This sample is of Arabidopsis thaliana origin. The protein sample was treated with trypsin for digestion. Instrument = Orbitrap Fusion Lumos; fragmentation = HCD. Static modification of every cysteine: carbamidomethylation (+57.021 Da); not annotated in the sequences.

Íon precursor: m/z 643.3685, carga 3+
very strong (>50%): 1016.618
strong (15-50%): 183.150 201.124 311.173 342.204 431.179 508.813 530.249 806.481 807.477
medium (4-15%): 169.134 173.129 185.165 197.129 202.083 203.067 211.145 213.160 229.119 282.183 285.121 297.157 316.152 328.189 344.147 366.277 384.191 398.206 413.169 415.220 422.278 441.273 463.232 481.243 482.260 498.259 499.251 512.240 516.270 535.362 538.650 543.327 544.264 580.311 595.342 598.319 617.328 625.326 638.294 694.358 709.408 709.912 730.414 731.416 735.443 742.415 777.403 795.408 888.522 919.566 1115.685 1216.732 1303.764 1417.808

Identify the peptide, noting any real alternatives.
ISNPVNSTVPIAAEIFKK, probability 99%

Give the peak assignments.
m/z 1016.618: y(9)
m/z 508.813: y(9)^2
m/z 807.477: y(15)^2
m/z 806.481: y(7)
m/z 183.150: int PI-28
m/z 201.124: b(2)
m/z 311.173: int NPV
m/z 211.145: int PI
m/z 735.443: y(6)
m/z 173.129: a(2)
m/z 169.134: int PV-28
m/z 1417.808: y(13)
m/z 482.260: int PIAAE
m/z 398.206: int SNPV
m/z 598.319: int PVNSTV
m/z 1115.685: y(10)
m/z 919.566: y(8)
m/z 625.326: b(6)
m/z 595.342: int PIAAEI
m/z 197.129: int PV
m/z 795.408: b(8)-18
m/z 282.183: int PIA
m/z 1303.764: y(12)
m/z 202.083: int SN
m/z 499.251: int PVNST
m/z 297.157: b(3)-18
m/z 422.278: y(3)
m/z 709.912: y(13)^2 iso1
m/z 538.650: y(15)^3
m/z 709.408: y(13)^2
m/z 1216.732: y(11)
m/z 535.362: y(4)
m/z 694.358: b(7)-18